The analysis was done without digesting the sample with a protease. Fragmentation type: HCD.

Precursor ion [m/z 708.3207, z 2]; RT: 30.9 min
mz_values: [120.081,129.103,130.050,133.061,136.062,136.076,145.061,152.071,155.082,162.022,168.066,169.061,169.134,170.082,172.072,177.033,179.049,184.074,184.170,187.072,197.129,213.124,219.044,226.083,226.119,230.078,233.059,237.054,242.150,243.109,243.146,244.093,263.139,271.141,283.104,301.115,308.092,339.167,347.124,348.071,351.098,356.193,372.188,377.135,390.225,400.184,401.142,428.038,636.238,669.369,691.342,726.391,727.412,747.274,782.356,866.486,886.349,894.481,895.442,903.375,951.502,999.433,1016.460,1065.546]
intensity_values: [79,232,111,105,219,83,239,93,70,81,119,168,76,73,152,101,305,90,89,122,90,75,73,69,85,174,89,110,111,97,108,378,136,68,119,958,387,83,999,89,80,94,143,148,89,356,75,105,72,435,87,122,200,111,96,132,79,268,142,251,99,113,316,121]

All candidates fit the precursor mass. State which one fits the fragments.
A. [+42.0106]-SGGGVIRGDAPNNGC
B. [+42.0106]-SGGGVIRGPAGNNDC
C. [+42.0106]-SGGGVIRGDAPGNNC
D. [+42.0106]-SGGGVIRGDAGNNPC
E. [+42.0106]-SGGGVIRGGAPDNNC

The answer is B. Per candidate, the matched b and y ions number 11 for A, 15 for B, 10 for C, 10 for D and 11 for E.

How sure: 0.99
Interpreted peaks: 237.054 is y2, 351.098 is y3, 747.274 is y8, 903.375 is y9, 1016.460 is y10, 130.050 is b1, 187.072 is b2, 244.093 is b3, 301.115 is b4, 400.184 is b5, 669.369 is b7, 726.391 is b8, 894.481 is b10, 951.502 is b11, 1065.546 is b12, 219.044 is y2-H2O, 886.349 is y9-NH3, 999.433 is y10-NH3, 169.061 is b2-H2O, 226.083 is b3-H2O, 283.104 is b4-H2O, 372.188 is a5, 866.486 is a10, 155.082 is int(GP), 172.072 is int(GN), 226.119 is int(GPA), 230.078 is int(ND), 243.109 is int(AGN), 271.141 is int(GGGV), 401.142 is int(GNND)